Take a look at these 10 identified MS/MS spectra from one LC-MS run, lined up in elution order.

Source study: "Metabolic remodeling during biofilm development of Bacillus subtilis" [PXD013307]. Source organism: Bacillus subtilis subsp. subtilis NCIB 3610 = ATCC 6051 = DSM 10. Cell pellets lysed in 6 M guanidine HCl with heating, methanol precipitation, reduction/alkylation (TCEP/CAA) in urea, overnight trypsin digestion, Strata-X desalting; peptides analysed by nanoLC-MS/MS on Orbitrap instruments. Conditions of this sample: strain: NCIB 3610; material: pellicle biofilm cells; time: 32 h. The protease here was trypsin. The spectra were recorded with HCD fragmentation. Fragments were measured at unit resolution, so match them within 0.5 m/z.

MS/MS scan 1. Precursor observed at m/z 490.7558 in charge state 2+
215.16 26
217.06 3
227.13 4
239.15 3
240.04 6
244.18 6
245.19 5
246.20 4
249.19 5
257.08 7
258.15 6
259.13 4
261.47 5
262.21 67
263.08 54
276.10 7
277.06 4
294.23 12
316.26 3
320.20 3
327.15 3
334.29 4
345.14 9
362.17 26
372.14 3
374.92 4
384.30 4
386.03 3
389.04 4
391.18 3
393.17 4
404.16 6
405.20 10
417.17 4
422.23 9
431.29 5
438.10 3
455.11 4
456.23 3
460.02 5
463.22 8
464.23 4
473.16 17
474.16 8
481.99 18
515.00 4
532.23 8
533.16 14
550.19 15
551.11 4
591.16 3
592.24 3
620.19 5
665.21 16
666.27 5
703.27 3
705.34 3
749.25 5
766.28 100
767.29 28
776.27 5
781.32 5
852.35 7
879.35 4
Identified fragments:
b2 215.16
y2 294.23
b3 316.26
y3-H2O 404.16
y3-NH3 405.20
y3 422.23
parent-H2O^2 481.99
y4-H2O 532.23
y4-NH3 533.16
y4 550.19
y4 13C 551.11
y5 665.21
y5 13C 666.27
y6 766.28
y6 13C 767.29
y7 879.35
Ranking:
  TLTDQQFK (prob. 0.99)

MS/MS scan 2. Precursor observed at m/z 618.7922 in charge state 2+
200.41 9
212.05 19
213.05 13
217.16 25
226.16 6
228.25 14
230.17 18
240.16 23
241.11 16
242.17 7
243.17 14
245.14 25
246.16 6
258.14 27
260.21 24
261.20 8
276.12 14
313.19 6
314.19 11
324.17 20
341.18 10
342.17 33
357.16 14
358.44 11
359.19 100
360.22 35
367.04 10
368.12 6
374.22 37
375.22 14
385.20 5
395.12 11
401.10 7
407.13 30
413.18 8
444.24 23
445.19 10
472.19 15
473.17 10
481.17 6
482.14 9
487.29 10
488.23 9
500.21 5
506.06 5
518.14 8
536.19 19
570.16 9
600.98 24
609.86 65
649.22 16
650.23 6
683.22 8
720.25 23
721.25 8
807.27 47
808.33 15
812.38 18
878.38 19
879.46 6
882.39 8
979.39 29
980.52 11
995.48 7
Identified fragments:
b2 258.14
y2 276.12
b3-H2O 341.18
b3 359.19
b3 13C 360.22
y3 407.13
b4-NH3 413.18
b5-NH3 500.21
y4-H2O 518.14
y4 536.19
b6-H2O 570.16
parent-H2O^2 609.86
y5 649.22
y5 13C 650.23
b7-H2O 683.22
y6 720.25
y6 13C 721.25
y7 807.27
y7 13C 808.33
b8-H2O 812.38
y8 878.38
y8 13C 879.46
y9 979.39
y9 13C 980.52
Ranking:
  QETASALEMEK (prob. 0.99)

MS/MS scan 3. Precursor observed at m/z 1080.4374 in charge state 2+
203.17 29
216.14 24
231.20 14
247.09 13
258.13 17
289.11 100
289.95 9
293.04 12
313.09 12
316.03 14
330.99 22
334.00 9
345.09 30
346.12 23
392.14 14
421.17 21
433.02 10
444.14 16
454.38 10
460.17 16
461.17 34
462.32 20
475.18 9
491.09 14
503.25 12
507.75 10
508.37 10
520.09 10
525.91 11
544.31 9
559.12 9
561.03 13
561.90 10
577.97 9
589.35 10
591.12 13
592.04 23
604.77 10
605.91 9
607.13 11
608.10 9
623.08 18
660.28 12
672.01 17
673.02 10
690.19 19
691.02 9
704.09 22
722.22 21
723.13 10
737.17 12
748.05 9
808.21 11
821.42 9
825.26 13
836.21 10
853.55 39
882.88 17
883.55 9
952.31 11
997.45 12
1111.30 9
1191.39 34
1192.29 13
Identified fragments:
a2 203.17
b2 231.20
y2 289.11
b4 433.02
y4-NH3 444.14
y4 461.17
b5-NH3 544.31
b5 561.03
y5 592.04
y10^2 604.77
b6 690.19
b6 13C 691.02
a7 825.26
b7-NH3 836.21
b7 853.55
b8 952.31
y8 997.45
y9 1111.30
y10-NH3 1191.39
y10-NH3 13C 1192.29
Ranking:
  VMDSQEYVPNNC[+57.0215]MMGDNR (prob. 0.99)

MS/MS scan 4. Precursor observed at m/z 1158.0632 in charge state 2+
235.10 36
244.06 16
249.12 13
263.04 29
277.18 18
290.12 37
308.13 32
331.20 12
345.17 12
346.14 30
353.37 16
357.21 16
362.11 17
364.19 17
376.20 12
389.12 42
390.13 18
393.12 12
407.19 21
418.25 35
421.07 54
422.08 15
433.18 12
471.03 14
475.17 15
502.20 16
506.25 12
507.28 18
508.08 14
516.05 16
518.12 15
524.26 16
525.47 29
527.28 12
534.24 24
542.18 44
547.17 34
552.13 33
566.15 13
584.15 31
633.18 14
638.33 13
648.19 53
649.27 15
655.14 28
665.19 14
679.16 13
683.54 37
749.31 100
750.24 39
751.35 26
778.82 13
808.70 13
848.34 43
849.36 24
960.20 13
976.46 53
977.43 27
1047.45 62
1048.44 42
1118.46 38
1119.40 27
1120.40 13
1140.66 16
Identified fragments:
a2 235.10
b2 263.04
b4-H2O 389.12
b4 407.19
y3 418.25
a5 542.18
y4 547.17
b5-H2O 552.13
y5 648.19
y5 13C 649.27
b6-H2O 665.19
y6 749.31
y6 13C 750.24
y7 848.34
y7 13C 849.36
y8 976.46
y8 13C 977.43
y9 1047.45
y9 13C 1048.44
y10 1118.46
y10 13C 1119.40
Ranking:
  YVGSYLLQDGTAAQVTTENER (prob. 0.99)

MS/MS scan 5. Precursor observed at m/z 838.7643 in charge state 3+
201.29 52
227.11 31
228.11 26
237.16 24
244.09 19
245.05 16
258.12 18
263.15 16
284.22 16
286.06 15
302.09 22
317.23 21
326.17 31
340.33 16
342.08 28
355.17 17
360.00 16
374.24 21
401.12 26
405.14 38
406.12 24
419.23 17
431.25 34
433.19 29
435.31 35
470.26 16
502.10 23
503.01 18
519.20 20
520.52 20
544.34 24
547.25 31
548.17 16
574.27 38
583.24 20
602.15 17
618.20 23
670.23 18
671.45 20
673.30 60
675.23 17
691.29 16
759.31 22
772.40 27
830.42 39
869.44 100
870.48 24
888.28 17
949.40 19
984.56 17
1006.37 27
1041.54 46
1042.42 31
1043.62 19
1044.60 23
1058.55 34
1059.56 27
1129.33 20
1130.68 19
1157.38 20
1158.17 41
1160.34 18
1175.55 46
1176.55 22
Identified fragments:
b3-H2O 284.22
b3 302.09
y3 317.23
y4 431.25
y8^2 435.31
y5 544.34
y6 673.30
y7 772.40
y8 869.44
y8 13C 870.48
y9 984.56
y10 1041.54
y10 13C 1042.42
b11 1130.68
b23-H2O^2 1175.55
Ranking:
  TVTYIEAHGTGTELGDPVEINGLK (prob. 0.90)

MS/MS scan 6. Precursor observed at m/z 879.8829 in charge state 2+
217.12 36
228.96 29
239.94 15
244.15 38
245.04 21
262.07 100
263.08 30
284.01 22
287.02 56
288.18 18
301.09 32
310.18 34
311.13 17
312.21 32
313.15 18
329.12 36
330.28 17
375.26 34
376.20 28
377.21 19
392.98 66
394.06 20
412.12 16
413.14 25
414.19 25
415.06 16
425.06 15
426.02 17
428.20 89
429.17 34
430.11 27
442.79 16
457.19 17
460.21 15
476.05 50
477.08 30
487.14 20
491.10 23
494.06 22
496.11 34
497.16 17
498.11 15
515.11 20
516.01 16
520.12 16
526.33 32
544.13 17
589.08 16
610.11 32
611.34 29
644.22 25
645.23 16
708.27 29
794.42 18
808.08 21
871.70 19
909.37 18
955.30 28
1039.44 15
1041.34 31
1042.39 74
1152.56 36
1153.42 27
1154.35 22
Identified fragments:
b3 287.02
y4 428.20
y4 13C 429.17
b5-NH3 515.11
y6 644.22
y13^2 794.42
y9 1041.34
Ranking:
  NGDMNWSFYTDGPVR (prob. 0.90)

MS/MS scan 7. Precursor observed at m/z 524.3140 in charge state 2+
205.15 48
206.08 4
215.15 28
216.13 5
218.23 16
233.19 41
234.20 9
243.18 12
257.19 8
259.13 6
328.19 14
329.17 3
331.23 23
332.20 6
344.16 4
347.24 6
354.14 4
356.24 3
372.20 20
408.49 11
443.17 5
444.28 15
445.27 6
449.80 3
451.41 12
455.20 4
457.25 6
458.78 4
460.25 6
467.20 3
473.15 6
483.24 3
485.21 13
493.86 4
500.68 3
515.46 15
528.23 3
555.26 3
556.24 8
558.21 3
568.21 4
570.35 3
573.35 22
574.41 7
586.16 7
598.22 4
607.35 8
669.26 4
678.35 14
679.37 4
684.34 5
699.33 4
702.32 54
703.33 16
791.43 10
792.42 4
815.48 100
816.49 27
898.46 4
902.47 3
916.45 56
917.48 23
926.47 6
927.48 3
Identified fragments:
b3 257.19
y3 347.24
parent-H2O^2 515.46
b6-H2O 570.35
y5 607.35
y6 678.35
y6 13C 679.37
b7-NH3 684.34
y7 791.43
y7 13C 792.42
y8-NH3 902.47
Ranking:
  GAQLAFLLSK (prob. 0.90)

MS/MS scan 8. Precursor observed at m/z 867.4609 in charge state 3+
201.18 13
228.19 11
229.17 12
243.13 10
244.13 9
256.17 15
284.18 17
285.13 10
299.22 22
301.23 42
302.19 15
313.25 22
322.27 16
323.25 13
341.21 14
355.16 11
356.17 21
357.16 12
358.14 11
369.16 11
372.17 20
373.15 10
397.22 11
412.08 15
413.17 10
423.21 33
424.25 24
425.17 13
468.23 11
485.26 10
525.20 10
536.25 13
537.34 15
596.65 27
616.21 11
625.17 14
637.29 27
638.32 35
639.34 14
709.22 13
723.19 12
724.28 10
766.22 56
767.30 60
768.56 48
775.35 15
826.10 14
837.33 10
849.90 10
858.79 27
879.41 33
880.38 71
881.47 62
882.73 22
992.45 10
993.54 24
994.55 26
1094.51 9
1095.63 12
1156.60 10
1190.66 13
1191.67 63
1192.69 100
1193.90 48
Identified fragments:
a2 201.18
b2 229.17
y5^2 313.25
y3 397.22
y5 625.17
y12^2 723.19
b14^2 826.10
y7 837.33
b15^2 882.73
b10 1156.60
Ranking:
  EVIFGIRPEDIHDELIVVESYK (prob. 0.90)

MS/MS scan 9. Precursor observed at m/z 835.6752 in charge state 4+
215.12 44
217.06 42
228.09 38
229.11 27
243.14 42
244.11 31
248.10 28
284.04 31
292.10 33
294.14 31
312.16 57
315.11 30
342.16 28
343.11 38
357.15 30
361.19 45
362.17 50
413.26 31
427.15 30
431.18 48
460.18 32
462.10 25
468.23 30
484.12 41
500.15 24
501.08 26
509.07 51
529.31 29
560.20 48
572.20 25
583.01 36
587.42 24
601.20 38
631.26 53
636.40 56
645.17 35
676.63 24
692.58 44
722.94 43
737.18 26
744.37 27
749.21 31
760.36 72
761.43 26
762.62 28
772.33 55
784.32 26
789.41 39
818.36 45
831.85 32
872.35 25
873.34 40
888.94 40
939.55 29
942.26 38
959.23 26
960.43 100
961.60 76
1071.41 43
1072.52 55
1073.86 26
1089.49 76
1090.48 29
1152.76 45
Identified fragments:
b2 217.06
y2 248.10
y3 361.19
b4 431.18
y4 460.18
b6 or b11^2 601.20
y7 760.36
y7 13C 761.43
y8 873.34
b17-H2O^2 or b9-H2O 939.55
y9 960.43
y9 13C 961.60
b10 1072.52
y10 1089.49
y10 13C 1090.48
Ranking:
  DTITAVDKLDESLTTEYQNLESLDNAVLTK (prob. 0.90)

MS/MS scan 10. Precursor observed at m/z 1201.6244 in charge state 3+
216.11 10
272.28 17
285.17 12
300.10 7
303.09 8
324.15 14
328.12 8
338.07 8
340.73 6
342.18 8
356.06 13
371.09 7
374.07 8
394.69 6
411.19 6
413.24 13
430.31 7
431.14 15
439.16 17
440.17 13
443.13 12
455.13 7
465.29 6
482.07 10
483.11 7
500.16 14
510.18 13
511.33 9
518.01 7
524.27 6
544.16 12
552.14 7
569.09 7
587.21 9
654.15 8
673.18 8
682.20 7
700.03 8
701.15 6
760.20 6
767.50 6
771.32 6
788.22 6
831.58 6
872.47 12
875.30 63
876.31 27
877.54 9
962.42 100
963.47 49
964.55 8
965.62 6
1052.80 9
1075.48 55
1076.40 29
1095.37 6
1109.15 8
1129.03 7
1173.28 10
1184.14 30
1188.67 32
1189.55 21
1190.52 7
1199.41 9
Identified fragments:
b3 216.11
y2 272.28
b4-H2O 285.17
b4 303.09
b5-H2O 356.06
b5 374.07
b6-H2O 413.24
b6 431.14
y4 443.13
b7-H2O 500.16
b7 518.01
b8-H2O 587.21
b19-H2O^2 or b11-H2O 872.47
y8 875.30
y8 13C 876.31
y9 962.42
y9 13C 963.47
y10 1075.48
y10 13C 1076.40
y22^2 1184.14
y11 1188.67
y11 13C 1189.55
b25-H2O^2 or b25-NH3^2 1199.41
Ranking:
  SAGSAGSSITASMEGTRPILVEIQALISPTSFGNPR (prob. 0.90)